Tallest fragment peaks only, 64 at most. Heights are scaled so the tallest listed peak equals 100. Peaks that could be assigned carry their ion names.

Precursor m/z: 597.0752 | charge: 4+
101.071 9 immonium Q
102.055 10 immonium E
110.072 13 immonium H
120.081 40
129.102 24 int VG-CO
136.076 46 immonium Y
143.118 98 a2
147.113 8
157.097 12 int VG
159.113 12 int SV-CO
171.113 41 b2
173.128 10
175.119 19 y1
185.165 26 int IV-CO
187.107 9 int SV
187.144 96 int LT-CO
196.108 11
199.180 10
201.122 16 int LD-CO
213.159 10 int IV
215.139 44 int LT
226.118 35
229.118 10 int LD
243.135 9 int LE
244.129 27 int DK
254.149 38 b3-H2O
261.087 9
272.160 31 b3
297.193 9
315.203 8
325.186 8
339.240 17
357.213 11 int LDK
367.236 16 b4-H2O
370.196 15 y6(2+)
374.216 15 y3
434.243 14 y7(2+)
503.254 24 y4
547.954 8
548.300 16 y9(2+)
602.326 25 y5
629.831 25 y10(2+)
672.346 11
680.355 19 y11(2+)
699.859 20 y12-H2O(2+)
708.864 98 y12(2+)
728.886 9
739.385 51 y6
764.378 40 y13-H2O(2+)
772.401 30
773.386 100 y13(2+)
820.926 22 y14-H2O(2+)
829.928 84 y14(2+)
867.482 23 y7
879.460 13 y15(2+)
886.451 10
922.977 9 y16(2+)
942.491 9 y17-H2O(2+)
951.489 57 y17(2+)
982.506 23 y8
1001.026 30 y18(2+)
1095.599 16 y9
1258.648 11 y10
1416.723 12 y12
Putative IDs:
1. GLTIVGSVLEGTYLDKHVEAQR | 99%
Formula: C105H173N29O34
Theoretical neutral mass: 2384.2700 Da
Error: +0.7 ppm
Share of listed intensity explained: 86%
Backbone bonds with an ion: 19 of 21
Protein: Solute carrier family 12 member 7 (Slc12a7, Q9WVL3)
Organism: Mus musculus
Precursor neutral mass: 2384.272 Da
Order not fixed by the main ion series: G1-L2, A20-Q21

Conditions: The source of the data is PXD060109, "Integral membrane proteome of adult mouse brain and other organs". The biological source of the sample is Mus musculus. Sample details: genotype: wild type; material: intestine; extract: integral membrane fraction (carbonate-extracted); time: adult. The protease here was trypsin.